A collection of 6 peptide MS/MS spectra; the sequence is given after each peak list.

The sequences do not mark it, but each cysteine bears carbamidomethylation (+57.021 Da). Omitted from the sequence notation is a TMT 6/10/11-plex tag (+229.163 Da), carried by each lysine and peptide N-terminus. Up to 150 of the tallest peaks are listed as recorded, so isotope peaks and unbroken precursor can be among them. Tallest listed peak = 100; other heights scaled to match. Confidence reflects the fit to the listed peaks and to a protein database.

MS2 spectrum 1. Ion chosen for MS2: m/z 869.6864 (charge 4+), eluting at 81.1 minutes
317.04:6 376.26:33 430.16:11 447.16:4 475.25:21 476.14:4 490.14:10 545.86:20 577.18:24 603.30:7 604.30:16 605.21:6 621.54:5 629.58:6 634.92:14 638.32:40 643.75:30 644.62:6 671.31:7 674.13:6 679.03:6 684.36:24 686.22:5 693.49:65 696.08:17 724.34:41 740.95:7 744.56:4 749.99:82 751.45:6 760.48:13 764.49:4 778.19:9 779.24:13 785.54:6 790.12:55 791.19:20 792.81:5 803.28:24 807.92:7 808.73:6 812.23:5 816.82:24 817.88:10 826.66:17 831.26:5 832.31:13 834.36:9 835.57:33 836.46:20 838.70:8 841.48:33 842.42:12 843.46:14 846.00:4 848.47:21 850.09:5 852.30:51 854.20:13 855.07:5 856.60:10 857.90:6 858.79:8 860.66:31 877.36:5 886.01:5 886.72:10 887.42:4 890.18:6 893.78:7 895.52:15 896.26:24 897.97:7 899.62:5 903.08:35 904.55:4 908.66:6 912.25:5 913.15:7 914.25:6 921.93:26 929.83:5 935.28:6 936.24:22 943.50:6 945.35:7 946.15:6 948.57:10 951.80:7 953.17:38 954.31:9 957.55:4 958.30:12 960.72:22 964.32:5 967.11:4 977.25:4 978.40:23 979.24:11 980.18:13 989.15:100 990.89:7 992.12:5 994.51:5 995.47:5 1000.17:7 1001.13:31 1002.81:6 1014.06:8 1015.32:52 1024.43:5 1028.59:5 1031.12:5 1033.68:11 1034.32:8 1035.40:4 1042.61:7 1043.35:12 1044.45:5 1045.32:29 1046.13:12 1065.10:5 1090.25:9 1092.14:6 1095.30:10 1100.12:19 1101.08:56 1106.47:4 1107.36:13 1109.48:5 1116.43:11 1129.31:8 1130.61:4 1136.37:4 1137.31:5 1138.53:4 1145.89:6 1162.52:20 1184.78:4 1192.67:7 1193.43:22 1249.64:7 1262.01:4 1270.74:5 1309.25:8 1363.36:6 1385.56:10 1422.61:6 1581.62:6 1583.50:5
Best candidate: DRFTGESYTVLGDTAIEN(deam)GQHYWEVK via the M+1 peak (0.90)
Intensity explained: 44%
Source protein: FSD1-like protein (Fsd1l, Q8BYN5)
Fragment ions:
* 376.26 = y1
* 475.25 = y2
* 476.14 = y2 M+1
* 604.30 = y3
* 605.21 = y3 M+1
* 638.32 = y8^2+
* 643.75 = b9^2+
* 693.49 = b10^2+
* 749.99 = b11^2+
* 778.19 = b12^2+ or a5
* 790.12 = y4
* 791.19 = y4 M+1
* 816.82 = y11^2+
* 826.66 = b13-H2O^2+
* 835.57 = b13^2+
* 841.48 = b21^3+
* 852.30 = y12^2+
* 886.72 = b14^2+
* 903.08 = y13^2+
* 921.93 = b15^2+
* 936.24 = y5-NH3
* 953.17 = y5
* 954.31 = y5 M+1
* 960.72 = y14^2+
* 978.40 = b16^2+
* 989.15 = y15^2+
* 1033.68 = b25^3+ or b17-H2O^2+
* 1043.35 = b17^2+
* 1045.32 = y16^2+
* 1090.25 = y6
* 1095.30 = y17^2+
* 1363.36 = y22^2+
* 1385.56 = b10

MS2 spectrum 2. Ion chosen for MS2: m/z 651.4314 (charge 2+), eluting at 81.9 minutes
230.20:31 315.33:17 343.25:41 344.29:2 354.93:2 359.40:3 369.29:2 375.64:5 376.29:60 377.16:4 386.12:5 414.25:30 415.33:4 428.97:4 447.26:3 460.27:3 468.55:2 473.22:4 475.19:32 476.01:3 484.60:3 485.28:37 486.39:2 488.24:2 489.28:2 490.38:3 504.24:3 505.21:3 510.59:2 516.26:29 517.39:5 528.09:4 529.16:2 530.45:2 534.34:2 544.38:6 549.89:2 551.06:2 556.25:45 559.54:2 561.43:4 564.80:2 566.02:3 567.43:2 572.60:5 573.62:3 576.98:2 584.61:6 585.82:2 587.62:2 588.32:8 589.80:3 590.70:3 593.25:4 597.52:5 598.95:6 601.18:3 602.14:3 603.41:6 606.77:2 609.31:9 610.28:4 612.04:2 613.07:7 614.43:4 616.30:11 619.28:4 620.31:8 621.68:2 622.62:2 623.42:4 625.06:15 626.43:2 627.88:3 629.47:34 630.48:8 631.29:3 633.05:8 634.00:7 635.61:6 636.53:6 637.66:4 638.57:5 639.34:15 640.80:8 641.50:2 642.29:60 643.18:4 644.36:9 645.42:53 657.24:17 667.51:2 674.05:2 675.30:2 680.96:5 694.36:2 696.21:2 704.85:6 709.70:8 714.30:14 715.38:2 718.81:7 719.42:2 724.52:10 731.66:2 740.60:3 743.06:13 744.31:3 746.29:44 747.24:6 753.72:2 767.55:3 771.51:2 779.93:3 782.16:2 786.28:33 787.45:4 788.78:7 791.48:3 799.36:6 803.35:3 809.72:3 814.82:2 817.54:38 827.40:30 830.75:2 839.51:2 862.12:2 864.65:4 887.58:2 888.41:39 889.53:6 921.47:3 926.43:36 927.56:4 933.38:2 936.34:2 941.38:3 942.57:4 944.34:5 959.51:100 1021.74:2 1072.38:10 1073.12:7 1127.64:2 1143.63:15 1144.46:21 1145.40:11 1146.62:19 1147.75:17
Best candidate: IAAATGLVK (0.99)
Intensity explained: 53%
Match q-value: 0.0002
Source protein: Beta-synuclein (Sncb, Q91ZZ3)
Peptide ends: one end was not made by the enzyme
Fragment ions:
* 315.33 = a1
* 343.25 = b1
* 376.29 = y1
* 377.16 = y1 M+1
* 386.12 = a2
* 414.25 = b2
* 415.33 = b2 M+1
* 475.19 = y2
* 476.01 = y2 M+1
* 485.28 = b3
* 486.39 = b3 M+1
* 556.25 = b4
* 588.32 = y3
* 639.34 = b5-H2O
* 642.29 = parent-H2O^2+
* 645.42 = y4
* 657.24 = b5
* 714.30 = b6
* 715.38 = b6 M+1
* 746.29 = y5
* 747.24 = y5 M+1
* 817.54 = y6
* 827.40 = b7
* 888.41 = y7
* 889.53 = y7 M+1
* 926.43 = b8
* 927.56 = b8 M+1
* 959.51 = y8

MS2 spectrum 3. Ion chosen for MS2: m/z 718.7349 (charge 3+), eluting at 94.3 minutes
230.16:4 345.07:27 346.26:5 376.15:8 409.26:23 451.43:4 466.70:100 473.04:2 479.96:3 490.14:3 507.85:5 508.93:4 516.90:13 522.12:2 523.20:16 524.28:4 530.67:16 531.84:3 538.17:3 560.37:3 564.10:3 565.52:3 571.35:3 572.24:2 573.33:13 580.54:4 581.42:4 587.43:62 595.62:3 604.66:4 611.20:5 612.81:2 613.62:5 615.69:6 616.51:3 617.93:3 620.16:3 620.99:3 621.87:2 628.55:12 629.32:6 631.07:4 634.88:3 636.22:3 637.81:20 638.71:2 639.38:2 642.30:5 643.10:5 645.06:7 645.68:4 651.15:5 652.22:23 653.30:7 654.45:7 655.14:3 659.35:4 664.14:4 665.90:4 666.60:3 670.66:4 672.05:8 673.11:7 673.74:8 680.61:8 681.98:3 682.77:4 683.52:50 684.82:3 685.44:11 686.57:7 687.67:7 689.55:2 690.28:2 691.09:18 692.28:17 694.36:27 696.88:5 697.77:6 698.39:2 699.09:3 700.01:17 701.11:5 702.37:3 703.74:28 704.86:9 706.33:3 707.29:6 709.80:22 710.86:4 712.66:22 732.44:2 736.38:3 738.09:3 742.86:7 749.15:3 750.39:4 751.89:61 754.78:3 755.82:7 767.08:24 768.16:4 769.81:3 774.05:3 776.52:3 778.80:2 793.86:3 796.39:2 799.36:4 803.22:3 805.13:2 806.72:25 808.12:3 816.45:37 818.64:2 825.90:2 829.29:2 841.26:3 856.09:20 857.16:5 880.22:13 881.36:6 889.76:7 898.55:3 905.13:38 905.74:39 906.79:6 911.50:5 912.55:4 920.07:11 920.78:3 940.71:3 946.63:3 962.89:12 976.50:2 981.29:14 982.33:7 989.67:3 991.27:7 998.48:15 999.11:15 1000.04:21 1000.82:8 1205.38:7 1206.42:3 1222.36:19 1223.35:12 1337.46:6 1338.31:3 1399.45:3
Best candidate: N(deam)KDDQITLDEFK (0.99)
Intensity explained: 40%
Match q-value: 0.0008
Source protein: Visinin-like protein 1 (Vsnl1, P62761)
Fragment ions:
* 345.07 = b1
* 376.15 = y1
* 409.26 = b3^2+
* 466.70 = b4^2+
* 523.20 = y2
* 524.28 = y2 M+1
* 530.67 = b5^2+
* 587.43 = b6^2+
* 637.81 = b7^2+
* 652.22 = y3
* 653.30 = y3 M+1
* 685.44 = b8-H2O^2+
* 694.36 = b8^2+
* 702.37 = b2
* 712.66 = parent-H2O^3+
* 751.89 = b9^2+
* 799.36 = b3-H2O
* 816.45 = b10^2+
* 880.22 = y5
* 881.36 = y5 M+1
* 905.74 = y11^2+
* 981.29 = y6
* 982.33 = y6 M+1

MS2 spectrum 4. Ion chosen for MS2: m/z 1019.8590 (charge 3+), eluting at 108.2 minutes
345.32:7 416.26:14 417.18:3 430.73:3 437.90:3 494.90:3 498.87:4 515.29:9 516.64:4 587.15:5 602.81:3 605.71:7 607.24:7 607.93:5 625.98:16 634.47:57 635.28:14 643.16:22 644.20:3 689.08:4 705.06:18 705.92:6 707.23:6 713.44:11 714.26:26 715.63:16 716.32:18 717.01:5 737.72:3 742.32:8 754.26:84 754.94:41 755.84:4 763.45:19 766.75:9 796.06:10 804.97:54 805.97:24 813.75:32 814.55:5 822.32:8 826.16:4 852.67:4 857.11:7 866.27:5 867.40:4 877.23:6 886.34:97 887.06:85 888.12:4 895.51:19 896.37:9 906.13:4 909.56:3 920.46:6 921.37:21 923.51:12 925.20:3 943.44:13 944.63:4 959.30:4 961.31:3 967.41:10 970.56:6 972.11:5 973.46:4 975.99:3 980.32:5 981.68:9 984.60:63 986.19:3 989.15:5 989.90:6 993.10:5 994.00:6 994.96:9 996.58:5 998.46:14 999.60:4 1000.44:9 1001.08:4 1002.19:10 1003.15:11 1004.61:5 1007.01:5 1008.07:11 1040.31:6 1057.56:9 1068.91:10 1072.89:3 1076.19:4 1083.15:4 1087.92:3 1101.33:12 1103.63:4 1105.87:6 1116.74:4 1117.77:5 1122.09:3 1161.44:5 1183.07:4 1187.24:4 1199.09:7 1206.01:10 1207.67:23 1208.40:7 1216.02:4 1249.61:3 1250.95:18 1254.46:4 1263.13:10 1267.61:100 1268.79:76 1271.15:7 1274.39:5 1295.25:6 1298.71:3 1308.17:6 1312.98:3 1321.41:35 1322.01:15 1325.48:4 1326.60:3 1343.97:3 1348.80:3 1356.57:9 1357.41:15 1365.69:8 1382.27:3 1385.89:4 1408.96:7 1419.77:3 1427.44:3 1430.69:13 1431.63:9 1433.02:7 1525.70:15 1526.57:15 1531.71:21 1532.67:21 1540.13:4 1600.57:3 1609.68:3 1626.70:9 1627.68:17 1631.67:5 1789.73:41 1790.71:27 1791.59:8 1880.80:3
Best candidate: TYLSQVCEDTVTYPLNSNVQVAGLR via the M+1 peak (0.99)
Intensity explained: 48%
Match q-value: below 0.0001
Source protein: Armadillo repeat containing, X-linked 4 (Armcx4, E9PWM3)
Fragment ions:
* 416.26 = y4
* 417.18 = y4 M+1
* 515.29 = y5
* 607.24 = b3
* 634.47 = y12^2+
* 643.16 = y6
* 644.20 = y6 M+1
* 716.32 = y13^2+
* 742.32 = y7
* 763.45 = b11^2+
* 766.75 = y14^2+
* 804.97 = b12-H2O^2+
* 813.75 = b12^2+
* 822.32 = b5
* 886.34 = b13-H2O^2+
* 895.51 = b13^2+
* 921.37 = b6
* 943.44 = y9
* 944.63 = y9 M+1
* 1000.44 = b15^2+
* 1057.56 = y10 or b16^2+
* 1068.91 = y19^2+
* 1101.33 = b17^2+
* 1207.67 = b19^2+
* 1249.61 = y12-H2O
* 1267.61 = y12
* 1268.79 = y12 M+1
* 1321.41 = b21^2+
* 1325.48 = b9
* 1326.60 = b9 M+1
* 1356.57 = b22^2+
* 1430.69 = y13
* 1431.63 = y13 M+1
* 1525.70 = b11
* 1526.57 = b11 M+1
* 1531.71 = y14
* 1532.67 = y14 M+1
* 1626.70 = b12
* 1789.73 = b13
* 1790.71 = b13 M+1

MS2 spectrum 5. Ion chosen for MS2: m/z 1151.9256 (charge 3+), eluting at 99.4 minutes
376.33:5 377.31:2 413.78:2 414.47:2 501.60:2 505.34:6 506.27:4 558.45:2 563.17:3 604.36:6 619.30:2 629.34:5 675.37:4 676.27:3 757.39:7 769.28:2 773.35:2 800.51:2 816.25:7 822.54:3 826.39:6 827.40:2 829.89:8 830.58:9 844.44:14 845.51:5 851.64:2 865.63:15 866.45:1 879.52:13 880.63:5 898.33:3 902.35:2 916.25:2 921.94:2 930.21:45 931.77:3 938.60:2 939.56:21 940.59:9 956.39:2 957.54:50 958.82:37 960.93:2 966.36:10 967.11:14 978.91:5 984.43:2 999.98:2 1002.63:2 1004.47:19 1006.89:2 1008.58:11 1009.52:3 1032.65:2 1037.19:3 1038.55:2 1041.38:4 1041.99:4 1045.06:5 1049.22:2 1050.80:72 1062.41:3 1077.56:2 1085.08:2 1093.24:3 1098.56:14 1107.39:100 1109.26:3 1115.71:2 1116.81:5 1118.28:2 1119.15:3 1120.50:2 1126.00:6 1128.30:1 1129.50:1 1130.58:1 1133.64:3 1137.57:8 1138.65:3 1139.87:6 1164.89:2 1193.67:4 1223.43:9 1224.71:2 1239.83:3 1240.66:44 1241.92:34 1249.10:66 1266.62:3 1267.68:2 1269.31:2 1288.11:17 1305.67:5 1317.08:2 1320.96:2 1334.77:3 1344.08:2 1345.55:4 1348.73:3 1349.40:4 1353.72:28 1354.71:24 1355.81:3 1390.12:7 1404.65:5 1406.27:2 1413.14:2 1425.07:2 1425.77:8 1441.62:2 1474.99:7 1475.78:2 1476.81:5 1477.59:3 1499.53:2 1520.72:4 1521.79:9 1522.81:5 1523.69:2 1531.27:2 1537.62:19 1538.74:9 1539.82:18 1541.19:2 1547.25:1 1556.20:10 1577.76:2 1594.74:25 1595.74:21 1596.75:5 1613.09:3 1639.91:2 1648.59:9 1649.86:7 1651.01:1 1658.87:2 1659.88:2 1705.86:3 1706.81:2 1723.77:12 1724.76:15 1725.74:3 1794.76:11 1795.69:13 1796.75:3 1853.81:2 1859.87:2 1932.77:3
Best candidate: LASGAQSIPADIPAHAEGPSSEEEGFAVEK via the M+1 peak (0.99)
Intensity explained: 67%
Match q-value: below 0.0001
Source protein: Coordinator of PRMT5 and differentiation stimulator (Coprs, Q9CQ13)
Fragment ions:
* 376.33 = y1
* 505.34 = y2
* 604.36 = y3
* 629.34 = b5
* 675.37 = y4
* 757.39 = b6
* 822.54 = y5
* 826.39 = b7-H2O
* 827.40 = b7-H2O M+1
* 829.89 = b15^2+
* 844.44 = b7
* 845.51 = b7 M+1
* 865.63 = b16^2+
* 879.52 = y6
* 880.63 = y6 M+1
* 930.21 = b17^2+
* 939.56 = b8-H2O
* 940.59 = b8-H2O M+1
* 957.54 = b8
* 958.82 = b18^2+
* 966.36 = y16^2+
* 1008.58 = y7
* 1009.52 = y7 M+1
* 1050.80 = b20^2+ or y18^2+
* 1107.39 = y19^2+
* 1137.57 = y8
* 1138.65 = y8 M+1
* 1223.43 = b23^2+
* 1240.66 = b11
* 1249.10 = y22^2+
* 1266.62 = y9
* 1267.68 = y9 M+1
* 1288.11 = b24^2+
* 1348.73 = y24^2+
* 1353.72 = b12 or y10
* 1476.81 = y27^2+
* 1521.79 = b14
* 1522.81 = b14 M+1
* 1537.62 = y12
* 1538.74 = y12 M+1
* 1556.20 = y29^2+
* 1594.74 = y13
* 1595.74 = y13 M+1
* 1658.87 = b15
* 1659.88 = b15 M+1
* 1705.86 = y14-H2O
* 1706.81 = y14-H2O M+1
* 1723.77 = y14
* 1724.76 = y14 M+1
* 1794.76 = y15
* 1795.69 = y15 M+1

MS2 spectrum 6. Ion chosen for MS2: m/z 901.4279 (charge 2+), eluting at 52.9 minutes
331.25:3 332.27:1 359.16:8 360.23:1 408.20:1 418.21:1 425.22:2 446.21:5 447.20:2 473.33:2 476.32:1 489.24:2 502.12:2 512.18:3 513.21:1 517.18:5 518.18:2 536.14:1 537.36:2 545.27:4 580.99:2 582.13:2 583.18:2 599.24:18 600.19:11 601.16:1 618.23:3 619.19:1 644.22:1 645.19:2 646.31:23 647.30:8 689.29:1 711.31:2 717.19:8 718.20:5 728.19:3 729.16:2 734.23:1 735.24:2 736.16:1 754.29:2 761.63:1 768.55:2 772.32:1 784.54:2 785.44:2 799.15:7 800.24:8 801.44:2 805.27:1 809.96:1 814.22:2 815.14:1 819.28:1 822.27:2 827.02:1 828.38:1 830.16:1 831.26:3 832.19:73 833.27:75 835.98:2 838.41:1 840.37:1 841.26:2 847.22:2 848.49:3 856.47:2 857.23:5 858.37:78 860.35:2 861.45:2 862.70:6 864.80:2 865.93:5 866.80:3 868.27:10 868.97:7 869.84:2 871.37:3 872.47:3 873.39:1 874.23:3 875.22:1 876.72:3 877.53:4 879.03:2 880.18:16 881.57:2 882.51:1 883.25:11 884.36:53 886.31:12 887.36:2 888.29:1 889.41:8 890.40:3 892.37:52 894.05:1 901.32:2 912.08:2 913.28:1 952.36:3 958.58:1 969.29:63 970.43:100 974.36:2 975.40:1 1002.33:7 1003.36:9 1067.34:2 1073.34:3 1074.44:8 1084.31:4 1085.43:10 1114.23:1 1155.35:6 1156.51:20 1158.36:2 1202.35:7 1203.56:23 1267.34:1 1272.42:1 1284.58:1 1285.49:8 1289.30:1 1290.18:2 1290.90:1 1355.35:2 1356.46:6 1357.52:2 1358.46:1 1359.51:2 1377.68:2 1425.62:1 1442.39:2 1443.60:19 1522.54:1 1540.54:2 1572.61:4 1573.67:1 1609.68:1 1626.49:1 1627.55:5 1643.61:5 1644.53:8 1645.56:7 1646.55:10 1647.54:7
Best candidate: ESAEADGLAESSYSR via the M+1 peak (0.99)
Intensity explained: 28%
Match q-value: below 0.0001
Source protein: Microtubule cross-linking factor 2 (Mtcl2, E1U8D0)
Fragment ions:
* 331.25 = a1
* 359.16 = b1
* 360.23 = b1 M+1
* 446.21 = b2
* 512.18 = y4
* 517.18 = b3
* 518.18 = b3 M+1
* 599.24 = y5
* 618.23 = a4
* 646.31 = b4
* 647.30 = b4 M+1
* 717.19 = b5
* 728.19 = y6
* 799.15 = y7
* 814.22 = b6-H2O
* 815.14 = b6-H2O M+1
* 832.19 = b6
* 871.37 = b7-H2O
* 889.41 = b7
* 890.40 = b7 M+1
* 952.36 = y9-NH3
* 969.29 = y9
* 974.36 = a8
* 1002.33 = b8
* 1073.34 = b9
* 1084.31 = y10
* 1155.35 = y11
* 1202.35 = b10
* 1442.39 = y14

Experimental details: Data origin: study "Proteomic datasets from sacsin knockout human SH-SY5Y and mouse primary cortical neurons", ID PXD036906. Sample source (organism): Mus musculus. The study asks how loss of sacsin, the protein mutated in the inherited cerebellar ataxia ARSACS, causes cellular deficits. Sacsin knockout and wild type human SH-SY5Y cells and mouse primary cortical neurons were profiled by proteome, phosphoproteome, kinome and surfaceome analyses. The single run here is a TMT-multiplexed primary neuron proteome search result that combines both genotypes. The protease used was trypsin. The experiment used CID for fragmentation. Fragment masses are of low resolution, good to about 0.5 m/z.